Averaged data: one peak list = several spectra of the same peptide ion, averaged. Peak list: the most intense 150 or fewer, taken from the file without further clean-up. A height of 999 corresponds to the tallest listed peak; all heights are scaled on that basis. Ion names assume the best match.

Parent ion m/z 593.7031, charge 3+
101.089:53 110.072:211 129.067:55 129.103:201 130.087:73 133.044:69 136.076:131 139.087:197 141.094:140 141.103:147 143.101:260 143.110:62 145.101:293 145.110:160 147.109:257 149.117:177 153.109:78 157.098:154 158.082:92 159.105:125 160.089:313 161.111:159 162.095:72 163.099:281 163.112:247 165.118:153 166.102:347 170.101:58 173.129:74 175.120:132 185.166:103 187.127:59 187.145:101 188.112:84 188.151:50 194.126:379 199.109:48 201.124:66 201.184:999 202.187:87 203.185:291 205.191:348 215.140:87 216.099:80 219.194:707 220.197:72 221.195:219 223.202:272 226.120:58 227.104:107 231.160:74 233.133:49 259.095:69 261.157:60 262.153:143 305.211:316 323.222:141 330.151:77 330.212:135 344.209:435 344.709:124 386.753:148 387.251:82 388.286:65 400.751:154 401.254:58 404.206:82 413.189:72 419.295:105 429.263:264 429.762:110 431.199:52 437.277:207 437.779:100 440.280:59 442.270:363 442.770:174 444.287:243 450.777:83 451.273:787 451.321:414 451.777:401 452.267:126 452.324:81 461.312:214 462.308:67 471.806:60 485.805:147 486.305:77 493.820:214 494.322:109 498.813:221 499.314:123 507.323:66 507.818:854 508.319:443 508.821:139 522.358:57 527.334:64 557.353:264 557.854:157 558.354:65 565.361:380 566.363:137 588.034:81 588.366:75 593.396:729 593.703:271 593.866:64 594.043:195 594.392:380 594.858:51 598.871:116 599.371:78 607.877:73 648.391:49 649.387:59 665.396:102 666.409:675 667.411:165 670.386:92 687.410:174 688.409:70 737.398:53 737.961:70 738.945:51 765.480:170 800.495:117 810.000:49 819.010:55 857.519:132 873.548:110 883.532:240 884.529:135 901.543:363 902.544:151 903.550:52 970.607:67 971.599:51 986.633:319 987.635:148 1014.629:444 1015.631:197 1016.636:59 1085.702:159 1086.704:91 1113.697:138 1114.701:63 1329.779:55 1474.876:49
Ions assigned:
231.16	b1++
305.21	whole tag
344.21	b3++
344.71	b3++ isotope
400.75	b4++
401.25	b4++ isotope
442.27	b5-H2O++
442.77	b5-H2O++ isotope
451.27	b5++
451.32	y1
451.78	b5++ isotope
452.32	y1 isotope
461.31	b1
462.31	b1 isotope
498.81	b6-H2O++
499.31	b6-H2O++ isotope
507.82	b6++
508.32	b6++ isotope
508.82	b6++ 2nd isotope
557.35	b7++
557.85	b7++ isotope
558.35	b7++ 2nd isotope
565.36	y2
566.36	y2 isotope
588.03	p-NH3+++
588.37	p-NH3+++ isotope
593.70	p+++
594.04	p+++ isotope
598.87	b8-H2O++
599.37	b8-H2O++ isotope
607.88	b8++
648.39	y3-H2O
649.39	y3-NH3
666.41	y3
667.41	y3 isotope
670.39	b3-NH3
687.41	b3
688.41	b3 isotope
765.48	y4
800.50	b4
873.55	a5
883.53	b5-H2O
884.53	b5-H2O isotope
901.54	b5
902.54	b5 isotope
903.55	b5 2nd isotope
986.63	a6
987.64	a6 isotope
1014.63	b6
1015.63	b6 isotope
1016.64	b6 2nd isotope
1085.70	a7
1086.70	a7 isotope
1113.70	b7
1114.70	b7 isotope
First choice: (itraq8)-RPEITLVTNK(itraq8) [firm, 99%]
Modified residues: an iTRAQ 8-plex tag on the N-terminus and an iTRAQ 8-plex tag on K10
Share of listed intensity explained: 45%
Bond coverage: 8 of 9
Source protein: Cell division protein FtsZ (ftsZ, P0A9A6)
Protein positions: 320-329
Order not shown by the fragments: P2-E3

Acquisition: organism=Escherichia coli. Fragmentation | HCD.